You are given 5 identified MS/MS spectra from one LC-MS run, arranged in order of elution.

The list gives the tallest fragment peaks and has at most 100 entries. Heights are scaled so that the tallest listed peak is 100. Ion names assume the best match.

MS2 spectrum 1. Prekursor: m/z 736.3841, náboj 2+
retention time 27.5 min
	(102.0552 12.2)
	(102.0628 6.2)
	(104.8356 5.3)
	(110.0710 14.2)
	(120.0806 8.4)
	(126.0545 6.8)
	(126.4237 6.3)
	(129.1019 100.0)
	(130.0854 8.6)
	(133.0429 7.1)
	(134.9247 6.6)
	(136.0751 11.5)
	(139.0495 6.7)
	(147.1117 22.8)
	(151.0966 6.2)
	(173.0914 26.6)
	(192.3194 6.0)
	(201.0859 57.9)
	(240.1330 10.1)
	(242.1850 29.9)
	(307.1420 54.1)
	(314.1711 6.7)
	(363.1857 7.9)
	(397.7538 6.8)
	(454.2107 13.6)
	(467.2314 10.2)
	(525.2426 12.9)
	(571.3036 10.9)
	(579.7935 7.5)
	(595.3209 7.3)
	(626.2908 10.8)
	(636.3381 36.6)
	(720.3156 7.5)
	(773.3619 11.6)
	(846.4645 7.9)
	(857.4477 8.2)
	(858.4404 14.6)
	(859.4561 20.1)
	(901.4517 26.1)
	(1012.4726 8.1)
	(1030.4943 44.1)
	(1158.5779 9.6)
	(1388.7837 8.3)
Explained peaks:
- y1, 147.11
- y2, 307.14
- y3, 454.21
- y4, 525.24
- y5, 626.29
- y6, 773.36
- y7, 901.45
- y8, 1030.49
- y9, 1158.58
- y9^2, 579.79
- y10^2, 636.34
- b2, 201.09
- b3, 314.17
- b5, 571.30
- b7, 846.46
- y1-H2O, 129.10
- y1-NH3, 130.09
- y8-H2O, 1012.47
- a2, 173.09
- internal LK, 242.19
- imm(E), 102.06
- imm(F), 120.08
- imm(C(cam)), 133.04
Putative IDs:
- AELKEKFTAFC[+57.0215]K	confident, 99%
Residues whose order the peaks leave open: A1-E2

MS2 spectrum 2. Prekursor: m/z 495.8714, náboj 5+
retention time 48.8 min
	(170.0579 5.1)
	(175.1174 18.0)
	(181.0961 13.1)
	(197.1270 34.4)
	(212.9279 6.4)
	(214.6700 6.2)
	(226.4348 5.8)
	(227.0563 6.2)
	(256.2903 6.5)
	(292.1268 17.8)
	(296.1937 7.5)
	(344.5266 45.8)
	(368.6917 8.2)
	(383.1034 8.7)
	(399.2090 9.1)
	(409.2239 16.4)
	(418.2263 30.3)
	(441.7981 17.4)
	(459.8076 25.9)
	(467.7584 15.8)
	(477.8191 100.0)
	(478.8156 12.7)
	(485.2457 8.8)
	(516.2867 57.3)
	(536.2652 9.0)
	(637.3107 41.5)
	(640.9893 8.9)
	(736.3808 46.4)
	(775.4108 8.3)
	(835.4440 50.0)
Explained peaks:
- y1, 175.12
- y3, 399.21
- y4, 536.27
- y5, 637.31
- y6, 736.38
- y6^2, 368.69
- y7, 835.44
- y7^2, 418.23
- y8^2, 467.76
- y9^2, 516.29
- y9^3, 344.53
- b2, 292.13
- b6, 775.41
- y7-H2O^2, 409.22
- internal PV, 197.13
- internal PVV, 296.19
Putative IDs:
- YQVLRDPPFASGLPVVVTHSHR	fairly confident, 90%
Residues whose order the peaks leave open: Y1-Q2, V3-D6, P7-L13, S20-H21

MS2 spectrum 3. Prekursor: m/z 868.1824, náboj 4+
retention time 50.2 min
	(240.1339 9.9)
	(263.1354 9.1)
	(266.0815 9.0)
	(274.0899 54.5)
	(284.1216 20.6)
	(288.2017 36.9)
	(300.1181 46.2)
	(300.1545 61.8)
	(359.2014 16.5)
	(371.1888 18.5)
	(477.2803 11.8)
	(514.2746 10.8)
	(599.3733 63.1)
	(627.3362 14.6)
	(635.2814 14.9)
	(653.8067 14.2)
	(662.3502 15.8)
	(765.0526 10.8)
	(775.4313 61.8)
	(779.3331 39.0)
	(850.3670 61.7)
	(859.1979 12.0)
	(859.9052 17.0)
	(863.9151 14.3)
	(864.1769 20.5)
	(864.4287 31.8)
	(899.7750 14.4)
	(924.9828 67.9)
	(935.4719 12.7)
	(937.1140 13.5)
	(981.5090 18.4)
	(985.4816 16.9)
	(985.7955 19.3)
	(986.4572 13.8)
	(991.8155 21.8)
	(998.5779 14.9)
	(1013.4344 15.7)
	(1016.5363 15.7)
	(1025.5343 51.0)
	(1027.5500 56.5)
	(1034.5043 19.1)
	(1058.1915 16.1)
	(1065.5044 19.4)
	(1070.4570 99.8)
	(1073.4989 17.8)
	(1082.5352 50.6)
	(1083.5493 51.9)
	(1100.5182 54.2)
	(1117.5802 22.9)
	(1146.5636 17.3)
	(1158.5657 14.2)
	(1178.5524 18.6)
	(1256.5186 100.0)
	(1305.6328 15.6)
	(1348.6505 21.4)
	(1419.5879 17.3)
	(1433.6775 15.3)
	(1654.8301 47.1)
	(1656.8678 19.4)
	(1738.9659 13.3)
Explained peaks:
- y5, 599.37
- y8, 1016.54
- y10, 1305.63
- y15^2, 924.98
- y16^2, 981.51
- y18^2, 1082.54
- y19^2, 1146.56
- b3, 300.15
- b4, 371.19
- b6, 662.35
- b7, 775.43
- b8, 935.47
- b10, 1178.55
- b11^2, 653.81
- b27^3, 1065.50
- y9-H2O, 1158.57
- y13-H2O, 1656.87
- precursor-NH3^4, 863.92
Putative IDs:
- ADLAKYIC[+57.0215]ENQDSISSKLKEC[+57.0215]C[+57.0215]EKPLLEK	fairly confident, 90%
Residues whose order the peaks leave open: A1-L3, K5-Y6, E9-N10, D12-S13, S15-K19, E20-C21, C22-K24, P25-L27, E28-K29

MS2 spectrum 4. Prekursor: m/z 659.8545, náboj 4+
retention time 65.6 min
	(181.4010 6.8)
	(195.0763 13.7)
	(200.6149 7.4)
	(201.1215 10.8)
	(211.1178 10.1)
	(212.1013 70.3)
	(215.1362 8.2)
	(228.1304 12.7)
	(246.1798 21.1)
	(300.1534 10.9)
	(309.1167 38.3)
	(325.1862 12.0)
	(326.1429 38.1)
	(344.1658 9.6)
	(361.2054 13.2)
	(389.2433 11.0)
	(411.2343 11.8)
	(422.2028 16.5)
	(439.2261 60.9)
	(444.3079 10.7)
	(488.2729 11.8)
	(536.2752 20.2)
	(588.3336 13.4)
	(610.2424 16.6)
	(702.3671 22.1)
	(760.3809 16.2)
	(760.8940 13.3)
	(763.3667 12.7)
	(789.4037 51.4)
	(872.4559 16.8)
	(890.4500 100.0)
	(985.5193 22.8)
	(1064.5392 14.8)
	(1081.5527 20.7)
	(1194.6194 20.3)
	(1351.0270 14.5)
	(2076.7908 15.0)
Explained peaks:
- y2, 246.18
- y3, 361.21
- y5, 588.33
- y6, 702.37
- y7, 789.40
- y8, 890.45
- b2, 212.10
- b3, 326.14
- b4, 439.23
- b5, 536.28
- b14^2, 760.38
- b20^2, 1081.55
- y9-H2O, 985.52
- b2-NH3, 195.08
- b3-NH3, 309.12
- b4-NH3, 422.20
- a4, 411.23
- internal TV, 201.12
- internal LT, 215.14
- internal NL, 228.13
- internal PNL, 325.19
Putative IDs:
- NPNLPPETVDSLKNILTSNNIDVK at M+1	fairly confident, 90%
Residues whose order the peaks leave open: N1-P2, P6-N14, V23-K24

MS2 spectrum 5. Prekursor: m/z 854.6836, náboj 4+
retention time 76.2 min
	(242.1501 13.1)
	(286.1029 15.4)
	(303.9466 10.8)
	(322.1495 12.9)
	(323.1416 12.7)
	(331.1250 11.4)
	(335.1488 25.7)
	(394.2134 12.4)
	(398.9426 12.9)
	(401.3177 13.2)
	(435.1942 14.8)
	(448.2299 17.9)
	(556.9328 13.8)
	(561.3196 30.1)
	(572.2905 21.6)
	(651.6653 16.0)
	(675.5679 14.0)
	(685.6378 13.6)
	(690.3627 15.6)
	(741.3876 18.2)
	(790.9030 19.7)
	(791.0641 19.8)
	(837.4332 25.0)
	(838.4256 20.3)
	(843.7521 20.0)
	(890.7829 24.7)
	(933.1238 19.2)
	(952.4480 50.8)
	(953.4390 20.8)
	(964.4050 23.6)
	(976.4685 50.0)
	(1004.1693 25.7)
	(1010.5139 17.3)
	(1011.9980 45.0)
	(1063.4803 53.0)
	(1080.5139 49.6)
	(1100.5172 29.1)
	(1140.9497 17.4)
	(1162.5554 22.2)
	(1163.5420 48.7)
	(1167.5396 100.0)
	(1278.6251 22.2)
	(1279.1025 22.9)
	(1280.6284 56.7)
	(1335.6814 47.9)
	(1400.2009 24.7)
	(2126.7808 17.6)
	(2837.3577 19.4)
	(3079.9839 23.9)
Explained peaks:
- y2, 335.15
- y3, 448.23
- y4, 561.32
- y5, 690.36
- y6, 837.43
- y7, 952.45
- y8, 1080.51
- y9, 1167.54
- y10, 1280.63
- y17^2, 1010.51
- b15^2, 790.90
- b18^2, 976.47
- b19^2, 1012.00
- y8-NH3, 1063.48
- b26-H2O, 2837.36
- internal NTD, 331.13
Putative IDs:
- HSTVLENTDGKTLPSWGQALLSQDFELLC[+57.0215]R	fairly confident, 90%
Residues whose order the peaks leave open: H1-L13, P14-S15, W16-Q18, C29-R30

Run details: This sample is of Homo sapiens origin. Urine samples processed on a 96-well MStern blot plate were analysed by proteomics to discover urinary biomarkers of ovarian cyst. The sample: material: urine; method: MStern blot, Q Exactive, 75 min gradient, DDA. The protease here was trypsin. Fragmentation = HCD.